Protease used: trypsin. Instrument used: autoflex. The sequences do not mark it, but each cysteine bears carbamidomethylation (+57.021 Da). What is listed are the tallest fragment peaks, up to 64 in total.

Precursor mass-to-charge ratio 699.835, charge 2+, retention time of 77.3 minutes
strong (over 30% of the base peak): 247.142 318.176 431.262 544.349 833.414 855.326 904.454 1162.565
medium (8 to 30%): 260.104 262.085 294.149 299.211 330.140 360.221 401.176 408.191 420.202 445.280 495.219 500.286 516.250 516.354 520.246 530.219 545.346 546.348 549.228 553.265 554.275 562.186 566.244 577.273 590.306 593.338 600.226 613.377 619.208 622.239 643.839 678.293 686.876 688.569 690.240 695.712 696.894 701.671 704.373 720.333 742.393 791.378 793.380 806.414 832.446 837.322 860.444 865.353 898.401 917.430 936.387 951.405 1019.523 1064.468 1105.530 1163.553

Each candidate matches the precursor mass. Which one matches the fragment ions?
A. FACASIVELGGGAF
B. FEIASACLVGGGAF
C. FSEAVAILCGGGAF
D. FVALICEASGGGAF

D, i.e. FVALICEASGGGAF.

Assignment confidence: 0.99
Peak annotations: [(247.142, "b2"), (294.149, "y3"), (318.176, "b3"), (408.191, "y5"), (431.262, "b4"), (495.219, "y6"), (516.354, "a5"), (544.349, "b5"), (566.244, "y7"), (704.373, "b6"), (833.414, "b7"), (837.322, "y9-H2O"), (855.326, "y9"), (904.454, "b8"), (1105.530, "b11"), (1162.565, "b12")]